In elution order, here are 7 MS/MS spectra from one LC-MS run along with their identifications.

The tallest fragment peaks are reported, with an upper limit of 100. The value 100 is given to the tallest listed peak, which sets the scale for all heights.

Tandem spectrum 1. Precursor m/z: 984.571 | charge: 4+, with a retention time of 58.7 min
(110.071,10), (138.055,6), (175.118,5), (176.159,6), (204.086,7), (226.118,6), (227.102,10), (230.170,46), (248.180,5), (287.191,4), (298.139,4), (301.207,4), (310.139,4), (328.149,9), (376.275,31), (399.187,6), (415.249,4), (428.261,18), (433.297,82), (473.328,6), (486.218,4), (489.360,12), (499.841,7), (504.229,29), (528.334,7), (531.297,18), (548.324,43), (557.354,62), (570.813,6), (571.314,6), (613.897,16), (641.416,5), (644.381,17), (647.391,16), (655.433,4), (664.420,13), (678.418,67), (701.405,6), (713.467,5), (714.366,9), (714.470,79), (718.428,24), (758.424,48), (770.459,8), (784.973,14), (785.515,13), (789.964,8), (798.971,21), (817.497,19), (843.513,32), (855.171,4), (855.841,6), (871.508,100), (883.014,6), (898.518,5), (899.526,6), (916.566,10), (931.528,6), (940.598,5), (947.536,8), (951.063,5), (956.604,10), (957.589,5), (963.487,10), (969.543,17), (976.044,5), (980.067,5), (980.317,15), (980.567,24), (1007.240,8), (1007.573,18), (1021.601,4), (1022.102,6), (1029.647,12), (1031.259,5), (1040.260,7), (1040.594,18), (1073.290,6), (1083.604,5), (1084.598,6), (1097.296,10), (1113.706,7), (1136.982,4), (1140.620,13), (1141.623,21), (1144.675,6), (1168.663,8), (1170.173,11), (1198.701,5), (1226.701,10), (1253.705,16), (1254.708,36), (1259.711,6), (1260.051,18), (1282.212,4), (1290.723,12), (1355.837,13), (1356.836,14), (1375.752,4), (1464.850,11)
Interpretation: (tmt)-GQIIK(tmt)DIEPGSPAEAAGLK(tmt)NNDLVVAVN(deam)GK(tmt), probability 99%
Marked peaks: {"y1": 376.275, "y2": 433.297, "y3": 548.324, "y4": 647.391, "y5": 718.428, "y6": 817.497, "y7": 916.566, "y8": 1029.647, "y9": 1144.675, "y16^2+": 1021.601, "y19^2+": 1170.173, "y22^2+": 1290.723, "b1": 287.191, "b2": 415.249, "b3": 528.334, "b4": 641.416, "b5^2+": 499.841, "b6": 1113.706, "b6^2+": 557.354, "b7^2+": 613.897, "b8": 1355.837, "b8^2+": 678.418, "b11^2+": 798.971, "b13^2+": 883.014, "b14^2+": 947.536, "b19^3+": 855.171, "b22^3+": 969.543, "b23^3+": 1007.240, "b24^3+": 1040.260, "b25^3+": 1073.290, "y3-NH3": 531.297, "y5-NH3": 701.405, "y22-NH3^2+": 1282.212, "b11-H2O^2+": 789.964, "precursor-H2O^4+": 980.067, "precursor-NH3^4+": 980.317, "internal EP": 227.102, "internal PAE": 298.139, "intact tag": 230.170, "precursor-NH3^4+ iso1": 980.567, "b23^3+ iso1": 1007.573, "y16^2+ iso1": 1022.102, "b24^3+ iso1": 1040.594, "b8 iso1": 1356.836}

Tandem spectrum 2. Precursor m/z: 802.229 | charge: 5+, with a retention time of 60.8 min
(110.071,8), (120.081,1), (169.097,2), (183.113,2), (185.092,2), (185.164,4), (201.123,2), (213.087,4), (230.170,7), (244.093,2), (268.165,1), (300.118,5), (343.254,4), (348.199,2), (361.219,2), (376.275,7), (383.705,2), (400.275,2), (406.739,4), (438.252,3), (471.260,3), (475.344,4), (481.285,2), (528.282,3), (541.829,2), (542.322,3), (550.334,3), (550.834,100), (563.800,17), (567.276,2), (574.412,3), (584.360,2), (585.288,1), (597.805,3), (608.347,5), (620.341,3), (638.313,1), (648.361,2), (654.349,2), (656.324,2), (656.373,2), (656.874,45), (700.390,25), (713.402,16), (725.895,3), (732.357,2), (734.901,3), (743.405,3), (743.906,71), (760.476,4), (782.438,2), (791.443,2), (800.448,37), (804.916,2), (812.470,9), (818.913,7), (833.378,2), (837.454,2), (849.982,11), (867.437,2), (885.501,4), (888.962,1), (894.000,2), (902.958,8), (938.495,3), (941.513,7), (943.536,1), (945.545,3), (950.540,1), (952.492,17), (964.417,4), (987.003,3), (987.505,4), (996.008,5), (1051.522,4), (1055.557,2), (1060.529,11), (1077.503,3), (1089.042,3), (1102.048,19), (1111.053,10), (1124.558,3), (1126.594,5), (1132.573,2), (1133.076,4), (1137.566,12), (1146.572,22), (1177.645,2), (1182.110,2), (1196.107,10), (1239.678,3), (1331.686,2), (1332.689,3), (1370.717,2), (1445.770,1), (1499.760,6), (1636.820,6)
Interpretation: (tmt)-IGPSEVENALMEHPAVSETAVISSP(ox)DPSRGEVVK(tmt) as its M+1 isotope, probability 85%
Marked peaks: {"y1": 376.275, "y2": 475.344, "y3": 574.412, "y5": 760.476, "y8^2+": 550.834, "y9^2+": 608.347, "b1": 343.254, "b2": 400.275, "b4": 584.360, "b5": 713.402, "b6": 812.470, "b7": 941.513, "b8": 1055.557, "b9": 1126.594, "b10": 1239.678, "b11": 1370.717, "b12": 1499.760, "b13": 1636.820, "b13^2+": 818.913, "b14^2+": 867.437, "b15^2+": 902.958, "b16^2+": 952.492, "b17^2+": 996.008, "b18^2+": 1060.529, "b19^2+": 1111.053, "b20^2+": 1146.572, "b21^2+": 1196.107, "y8-H2O^2+": 541.829, "y8-NH3^2+": 542.322, "b17-H2O^2+": 987.003, "b18-H2O^2+": 1051.522, "b19-H2O^2+": 1102.048, "b20-H2O^2+": 1137.566, "internal PA": 169.097, "internal IS-H2O": 183.113, "internal PS": 185.092, "internal IS": 201.123, "internal DP": 213.087, "internal EN": 244.093, "internal PAV": 268.165, "internal DPS": 300.118, "internal PAVSET": 585.288, "immonium H": 110.071, "intact tag": 230.170, "b17-H2O^2+ iso1": 987.505}

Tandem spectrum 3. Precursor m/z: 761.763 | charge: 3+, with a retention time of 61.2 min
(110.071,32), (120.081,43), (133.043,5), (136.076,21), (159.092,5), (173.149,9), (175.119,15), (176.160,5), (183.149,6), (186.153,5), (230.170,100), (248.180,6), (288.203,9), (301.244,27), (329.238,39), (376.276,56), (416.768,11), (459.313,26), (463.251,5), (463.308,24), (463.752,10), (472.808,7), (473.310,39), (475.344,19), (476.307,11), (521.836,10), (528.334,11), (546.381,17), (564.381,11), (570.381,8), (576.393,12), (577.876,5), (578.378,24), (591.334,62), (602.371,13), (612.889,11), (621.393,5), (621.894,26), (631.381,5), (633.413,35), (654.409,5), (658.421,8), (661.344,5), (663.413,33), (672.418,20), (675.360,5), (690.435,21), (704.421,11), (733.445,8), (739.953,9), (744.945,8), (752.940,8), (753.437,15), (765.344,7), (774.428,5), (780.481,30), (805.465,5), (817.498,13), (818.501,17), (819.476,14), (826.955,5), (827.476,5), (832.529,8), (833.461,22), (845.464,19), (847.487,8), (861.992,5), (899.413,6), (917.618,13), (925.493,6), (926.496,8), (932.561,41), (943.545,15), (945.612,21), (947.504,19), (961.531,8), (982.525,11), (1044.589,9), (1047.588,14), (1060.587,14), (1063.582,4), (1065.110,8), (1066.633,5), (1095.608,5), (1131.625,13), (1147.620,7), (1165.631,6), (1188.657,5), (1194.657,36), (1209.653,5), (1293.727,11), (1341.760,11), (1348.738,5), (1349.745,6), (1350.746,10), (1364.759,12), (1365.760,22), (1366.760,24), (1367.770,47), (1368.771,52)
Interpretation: (tmt)-VLAGYNNLNLHGIAMNAIR, probability 90%
Marked peaks: {"y1": 175.119, "y2": 288.203, "y6": 675.360, "y8": 845.464, "y9": 982.525, "y10": 1095.608, "y11": 1209.653, "b1": 329.238, "b4": 570.381, "b5": 733.445, "b6": 847.487, "b7": 961.531, "b9": 1188.657, "a1": 301.244, "immonium H": 110.071, "immonium Y": 136.076, "intact tag": 230.170}

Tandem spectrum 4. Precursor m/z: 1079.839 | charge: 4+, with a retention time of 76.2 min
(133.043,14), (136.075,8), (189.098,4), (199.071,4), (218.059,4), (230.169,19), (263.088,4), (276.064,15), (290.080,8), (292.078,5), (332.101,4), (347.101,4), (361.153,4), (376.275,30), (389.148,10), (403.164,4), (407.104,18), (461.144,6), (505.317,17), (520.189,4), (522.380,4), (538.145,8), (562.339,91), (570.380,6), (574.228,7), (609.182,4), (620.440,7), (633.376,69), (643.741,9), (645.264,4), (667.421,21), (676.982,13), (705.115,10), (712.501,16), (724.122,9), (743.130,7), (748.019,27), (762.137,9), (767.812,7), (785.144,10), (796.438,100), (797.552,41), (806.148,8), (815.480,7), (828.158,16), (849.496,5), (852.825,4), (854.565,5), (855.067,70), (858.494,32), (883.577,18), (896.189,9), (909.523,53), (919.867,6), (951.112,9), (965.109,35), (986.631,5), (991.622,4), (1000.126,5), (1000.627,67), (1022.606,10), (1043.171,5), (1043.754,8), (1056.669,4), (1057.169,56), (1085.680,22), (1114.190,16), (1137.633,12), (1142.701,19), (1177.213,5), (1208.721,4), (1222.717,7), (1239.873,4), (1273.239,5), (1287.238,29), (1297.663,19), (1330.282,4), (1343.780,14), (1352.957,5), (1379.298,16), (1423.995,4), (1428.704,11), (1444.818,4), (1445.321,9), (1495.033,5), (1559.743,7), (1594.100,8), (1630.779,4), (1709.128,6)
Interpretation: (tmt)-VK(tmt)K(tmt)PVIAAVN(deam)GYALGGGC(cam)ELAMMC(cam)DIIYAGEK(tmt), probability 99%
Marked peaks: {"y1": 376.275, "y2": 505.317, "y3": 562.339, "y4": 633.376, "y5": 796.438, "y6": 909.523, "y7": 1022.606, "y8": 1137.633, "y9": 1297.663, "y10": 1428.704, "y11": 1559.743, "y12": 1630.779, "b3": 1043.754, "b3^2+": 522.380, "b5": 1239.873, "b5^2+": 620.440, "b6": 1352.957, "b6^2+": 676.982, "b7": 1423.995, "b7^2+": 712.501, "b8": 1495.033, "b8^2+": 748.019, "b9": 1594.100, "b9^2+": 797.552, "b10": 1709.128, "b10^2+": 855.067, "b10^3+": 570.380, "b11^2+": 883.577, "b12^2+": 965.109, "b12^3+": 643.741, "b13^2+": 1000.627, "b13^3+": 667.421, "b14^2+": 1057.169, "b14^3+": 705.115, "b15^2+": 1085.680, "b15^3+": 724.122, "b16^2+": 1114.190, "b16^3+": 743.130, "b17^2+": 1142.701, "b17^3+": 762.137, "b18^2+": 1222.717, "b18^3+": 815.480, "b19^2+": 1287.238, "b19^3+": 858.494, "b20^2+": 1343.780, "b20^3+": 896.189, "b21^2+": 1379.298, "b21^3+": 919.867, "b22^2+": 1444.818, "b13-H2O^2+": 991.622, "internal GC(cam)": 218.059, "internal MM": 263.088, "internal C(cam)D": 276.064, "internal C(cam)E": 290.080, "internal MC(cam)": 292.078, "internal GGGC(cam)": 332.101, "internal GC(cam)E": 347.101, "internal C(cam)DI": 389.148, "internal C(cam)EL": 403.164, "internal MC(cam)D": 407.104, "internal MC(cam)DI": 520.189, "internal MMC(cam)D": 538.145, "immonium C(cam)": 133.043, "immonium Y": 136.075, "intact tag": 230.169, "b22^2+ iso1": 1445.321}

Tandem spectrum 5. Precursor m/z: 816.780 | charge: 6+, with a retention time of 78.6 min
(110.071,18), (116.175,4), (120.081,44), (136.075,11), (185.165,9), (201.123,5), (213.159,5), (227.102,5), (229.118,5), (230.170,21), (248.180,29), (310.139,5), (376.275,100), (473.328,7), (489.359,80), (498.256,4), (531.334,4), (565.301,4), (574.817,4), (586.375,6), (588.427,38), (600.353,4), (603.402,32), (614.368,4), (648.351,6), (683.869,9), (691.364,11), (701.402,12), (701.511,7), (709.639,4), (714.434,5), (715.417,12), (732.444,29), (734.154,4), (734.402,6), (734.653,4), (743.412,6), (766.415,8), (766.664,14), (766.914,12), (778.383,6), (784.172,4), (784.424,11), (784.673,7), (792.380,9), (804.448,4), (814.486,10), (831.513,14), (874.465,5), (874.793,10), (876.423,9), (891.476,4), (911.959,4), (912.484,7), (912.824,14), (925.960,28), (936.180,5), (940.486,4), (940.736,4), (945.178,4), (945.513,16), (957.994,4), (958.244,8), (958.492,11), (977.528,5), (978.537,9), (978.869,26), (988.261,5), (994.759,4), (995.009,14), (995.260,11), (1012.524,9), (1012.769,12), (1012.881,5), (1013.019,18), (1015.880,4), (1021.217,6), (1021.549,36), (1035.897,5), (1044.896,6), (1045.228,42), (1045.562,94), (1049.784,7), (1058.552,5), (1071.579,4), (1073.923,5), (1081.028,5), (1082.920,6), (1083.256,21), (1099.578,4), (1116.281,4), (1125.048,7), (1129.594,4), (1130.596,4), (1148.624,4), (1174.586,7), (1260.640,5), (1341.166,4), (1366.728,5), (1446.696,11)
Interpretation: (tmt)-LGTAEIEDAMADHPAVPETAVIGYPHDIK(tmt)GEAAFAFIVLK(tmt) as its M+1 isotope, probability 90%
Marked peaks: {"y1": 376.275, "y2": 489.359, "y3": 588.427, "y4": 701.511, "b5": 701.402, "b6": 814.486, "b8": 1058.552, "b9": 1129.594, "b10": 1260.640, "b12": 1446.696, "b13^2+": 792.380, "b15^2+": 876.423, "b16^2+": 925.960, "b20^2+": 1125.048, "b21^2+": 1174.586, "b24^2+": 1341.166, "a3": 473.328, "internal PETAV": 498.256, "internal DIK(tmt)": 586.375, "immonium H": 110.071, "immonium F": 120.081, "immonium Y": 136.075, "intact tag": 230.170, "b9 iso1": 1130.596}

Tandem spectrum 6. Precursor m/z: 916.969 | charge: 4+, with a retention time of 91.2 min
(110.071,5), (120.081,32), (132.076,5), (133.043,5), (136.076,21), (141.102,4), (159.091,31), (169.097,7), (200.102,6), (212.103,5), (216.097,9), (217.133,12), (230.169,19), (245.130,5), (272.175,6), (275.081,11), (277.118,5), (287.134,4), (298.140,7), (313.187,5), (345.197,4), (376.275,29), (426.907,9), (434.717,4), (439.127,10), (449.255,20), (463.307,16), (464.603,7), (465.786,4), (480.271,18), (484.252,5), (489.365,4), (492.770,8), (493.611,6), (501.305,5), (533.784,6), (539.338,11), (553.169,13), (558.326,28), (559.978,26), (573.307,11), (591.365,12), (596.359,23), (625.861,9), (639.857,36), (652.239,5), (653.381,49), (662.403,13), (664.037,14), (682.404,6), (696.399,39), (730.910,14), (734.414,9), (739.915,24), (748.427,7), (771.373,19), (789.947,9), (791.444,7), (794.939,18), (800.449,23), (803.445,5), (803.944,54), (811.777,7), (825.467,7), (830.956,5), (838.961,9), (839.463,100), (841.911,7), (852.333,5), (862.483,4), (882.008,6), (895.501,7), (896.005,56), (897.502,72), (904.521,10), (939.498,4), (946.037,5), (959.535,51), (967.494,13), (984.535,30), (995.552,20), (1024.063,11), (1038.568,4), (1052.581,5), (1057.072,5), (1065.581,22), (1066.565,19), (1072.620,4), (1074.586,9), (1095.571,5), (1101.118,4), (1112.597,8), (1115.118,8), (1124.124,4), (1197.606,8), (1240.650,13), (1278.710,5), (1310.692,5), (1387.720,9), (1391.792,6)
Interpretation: SAIRDNNPVVMLENELMYGVAFELPAEAQSK(tmt), probability 99%
Marked peaks: {"y1": 376.275, "y2": 463.307, "y3": 591.365, "y4": 662.403, "y5": 791.444, "y6": 862.483, "y7": 959.535, "y7^2+": 480.271, "y8": 1072.620, "b7": 771.373, "b8^2+": 434.717, "b9": 967.494, "b9^2+": 484.252, "b10": 1066.565, "b10^2+": 533.784, "b11": 1197.606, "b12": 1310.692, "b15^2+": 841.911, "a9": 939.498, "a10": 1038.568, "internal AQS": 287.134, "internal PAE": 298.140, "immonium F": 120.081, "immonium Y": 136.076, "intact tag": 230.169}

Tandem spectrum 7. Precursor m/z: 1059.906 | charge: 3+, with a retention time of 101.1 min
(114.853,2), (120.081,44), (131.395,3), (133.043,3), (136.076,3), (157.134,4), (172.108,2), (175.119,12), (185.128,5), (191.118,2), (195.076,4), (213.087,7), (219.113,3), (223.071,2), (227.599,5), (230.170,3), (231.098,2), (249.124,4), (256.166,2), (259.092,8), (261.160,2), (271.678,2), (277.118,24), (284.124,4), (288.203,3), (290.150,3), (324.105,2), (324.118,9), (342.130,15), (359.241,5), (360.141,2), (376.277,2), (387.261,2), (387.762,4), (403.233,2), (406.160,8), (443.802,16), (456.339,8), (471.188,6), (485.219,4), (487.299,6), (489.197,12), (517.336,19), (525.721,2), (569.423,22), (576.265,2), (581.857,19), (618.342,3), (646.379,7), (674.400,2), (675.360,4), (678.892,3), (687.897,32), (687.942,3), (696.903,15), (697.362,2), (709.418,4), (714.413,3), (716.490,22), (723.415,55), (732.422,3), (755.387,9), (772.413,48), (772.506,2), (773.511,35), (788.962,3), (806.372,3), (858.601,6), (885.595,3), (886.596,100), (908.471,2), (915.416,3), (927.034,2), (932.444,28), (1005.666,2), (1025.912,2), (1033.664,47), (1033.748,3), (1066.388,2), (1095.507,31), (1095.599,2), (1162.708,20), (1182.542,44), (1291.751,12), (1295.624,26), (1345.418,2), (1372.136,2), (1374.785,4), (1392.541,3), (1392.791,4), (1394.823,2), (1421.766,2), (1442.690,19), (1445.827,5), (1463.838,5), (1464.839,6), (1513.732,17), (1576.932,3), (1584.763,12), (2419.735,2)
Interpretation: (tmt)-ILIFGLFEETALAAFLSYC(cam)P(ox)GMGAALR as its M+1 isotope, probability 85%
Marked peaks: {"y1": 175.119, "y2": 288.203, "y3": 359.241, "y5": 487.299, "y6": 618.342, "y7": 675.360, "b2": 456.339, "b3": 569.423, "b4": 716.490, "b5": 773.511, "b6": 886.596, "b7": 1033.664, "b8": 1162.708, "b9": 1291.751, "b10": 1392.791, "b11": 1463.838, "b12": 1576.932, "y24-H2O^2+": 1295.624, "b10-H2O": 1374.785, "b11-H2O": 1445.827, "a6": 858.601, "a7": 1005.666, "internal ALA": 256.166, "internal AAF": 290.150, "internal EET-H2O": 342.130, "internal EET": 360.141, "internal LAAF": 403.233, "internal FEE": 406.160, "immonium F": 120.081, "immonium C(cam)": 133.043, "immonium Y": 136.076, "intact tag": 230.170, "b11 iso1": 1464.839}

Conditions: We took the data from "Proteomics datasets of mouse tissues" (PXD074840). The sample was obtained from Mus musculus. Recorded for this sample: strain: C57BL/6N; sex: male and female mixed in TMT set. The peptides result from digestion with trypsin. MS/MS on Orbitrap Exploris 240, fragmentation by HCD.